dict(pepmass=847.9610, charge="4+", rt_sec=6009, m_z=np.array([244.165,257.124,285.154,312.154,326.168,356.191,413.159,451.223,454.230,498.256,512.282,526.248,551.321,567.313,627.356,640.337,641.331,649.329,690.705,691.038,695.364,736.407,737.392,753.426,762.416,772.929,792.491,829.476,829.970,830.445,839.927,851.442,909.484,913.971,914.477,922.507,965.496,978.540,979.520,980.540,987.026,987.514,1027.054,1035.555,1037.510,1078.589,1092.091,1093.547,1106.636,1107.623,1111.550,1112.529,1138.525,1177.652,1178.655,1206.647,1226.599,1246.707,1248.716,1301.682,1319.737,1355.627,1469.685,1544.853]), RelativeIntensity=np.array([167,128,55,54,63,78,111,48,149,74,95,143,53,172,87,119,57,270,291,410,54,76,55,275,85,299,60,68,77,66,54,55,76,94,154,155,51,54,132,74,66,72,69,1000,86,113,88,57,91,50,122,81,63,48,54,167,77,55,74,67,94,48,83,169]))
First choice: AGQVGVQLPEVQLPEGELPAQAAAGADLKGHLPK, probability 99%
Formula: C150H246N42O47 | Share of listed intensity explained: 64% | Bond coverage: 17 of 33 | Species: Cricetulus griseus | Residues whose order the peaks leave open: A1-Q3, G5-V6, P9-E10, G16-E17, P19-Q21, A24-L32, P33-K34
Peak labels:
mz,ion
244.165,y2
257.124,b3
285.154,internal GQV
356.191,b4
454.230,internal PEVQ
512.282,b6
526.248,internal PEGEL
567.313,internal PEVQL
640.337,b7
690.705,y21³⁺
691.038,y21³⁺+i
736.407,b8-NH3
753.426,b8
772.929,y16²⁺
829.476,y17²⁺
829.970,y17²⁺+i
922.507,y19²⁺
979.520,b10
987.026,y20²⁺
1035.555,y21²⁺
1078.589,b11
1092.091,y22²⁺
1106.636,y11
1177.652,y12
1178.655,a12
1206.647,b12
1248.716,y13
1319.737,b13
1544.853,y16

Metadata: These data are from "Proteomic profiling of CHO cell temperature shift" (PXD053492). Organism of origin: Cricetulus griseus. Sample details: strain: CHO-K1 (monoclonal antibody producing); material: cells; medium: SFM-II; treatment: 37 °C (no shift). enzyme=trypsin. Tandem mass spectra were obtained on Orbitrap Eclipse by means of HCD fragmentation.